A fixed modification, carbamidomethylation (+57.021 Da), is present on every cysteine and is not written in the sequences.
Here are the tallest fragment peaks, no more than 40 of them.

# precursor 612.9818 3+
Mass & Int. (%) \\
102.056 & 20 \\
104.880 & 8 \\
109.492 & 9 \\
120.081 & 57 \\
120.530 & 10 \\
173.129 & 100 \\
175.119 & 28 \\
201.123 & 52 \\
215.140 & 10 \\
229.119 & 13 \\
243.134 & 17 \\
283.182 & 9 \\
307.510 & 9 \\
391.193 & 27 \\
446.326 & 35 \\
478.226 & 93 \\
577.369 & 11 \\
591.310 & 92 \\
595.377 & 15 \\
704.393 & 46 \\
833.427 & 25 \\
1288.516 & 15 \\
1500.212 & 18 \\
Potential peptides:
1. SLADLEEFVELISSER (90%)
Calculated mass: 1835.9153 Da
Share of listed intensity explained: 77%
Backbone bonds with an ion: 6 of 15
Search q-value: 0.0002
Order not shown by the fragments: S1-L2, A3-E10, S14-E15
Identified fragments:
y1+	175.119
y3+	391.193
y4+	478.226
y5+	591.310
y6+	704.393
b2+	201.123
a2+	173.129
LE-CO internal	215.140
DL internal	229.119
LE internal	243.134
immonium E	102.056
immonium F	120.081

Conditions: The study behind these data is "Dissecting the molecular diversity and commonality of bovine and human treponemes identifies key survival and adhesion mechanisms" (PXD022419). Proteolytic enzyme: trypsin. Instrument: Q Exactive.